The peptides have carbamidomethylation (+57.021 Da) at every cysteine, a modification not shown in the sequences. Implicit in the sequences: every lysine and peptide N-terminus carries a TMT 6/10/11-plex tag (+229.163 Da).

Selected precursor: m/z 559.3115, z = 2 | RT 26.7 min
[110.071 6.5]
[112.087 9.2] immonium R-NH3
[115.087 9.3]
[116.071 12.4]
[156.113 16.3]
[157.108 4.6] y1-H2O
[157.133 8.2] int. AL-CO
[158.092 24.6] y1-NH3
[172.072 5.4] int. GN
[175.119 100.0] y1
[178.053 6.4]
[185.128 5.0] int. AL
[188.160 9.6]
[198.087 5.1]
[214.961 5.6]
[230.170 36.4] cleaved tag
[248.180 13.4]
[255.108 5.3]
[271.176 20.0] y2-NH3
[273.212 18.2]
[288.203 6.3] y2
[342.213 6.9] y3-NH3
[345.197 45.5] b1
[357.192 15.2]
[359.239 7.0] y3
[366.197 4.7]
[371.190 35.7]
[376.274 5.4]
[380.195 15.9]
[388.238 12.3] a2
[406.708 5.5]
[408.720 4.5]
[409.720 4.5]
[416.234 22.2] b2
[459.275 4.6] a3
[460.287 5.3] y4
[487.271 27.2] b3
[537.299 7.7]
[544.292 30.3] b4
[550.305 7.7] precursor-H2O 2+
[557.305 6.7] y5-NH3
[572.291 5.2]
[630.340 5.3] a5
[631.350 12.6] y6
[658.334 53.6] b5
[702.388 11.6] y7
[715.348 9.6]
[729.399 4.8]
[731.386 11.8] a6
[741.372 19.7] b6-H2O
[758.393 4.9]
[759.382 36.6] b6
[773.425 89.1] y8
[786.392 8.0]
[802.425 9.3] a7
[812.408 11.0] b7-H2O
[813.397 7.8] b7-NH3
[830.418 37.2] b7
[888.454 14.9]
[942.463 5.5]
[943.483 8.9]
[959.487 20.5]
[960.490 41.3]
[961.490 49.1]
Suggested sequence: DAAGNTALR [0.99]
PTMs: only the fixed ones | Calculated monoisotopic mass: 1116.6090 Da | Mass error: -0.5 ppm | Explained intensity: 65% | Cleavages seen: 8 of 8 | Stretches of unproven order: none

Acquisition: Proteins were cut into peptides with trypsin.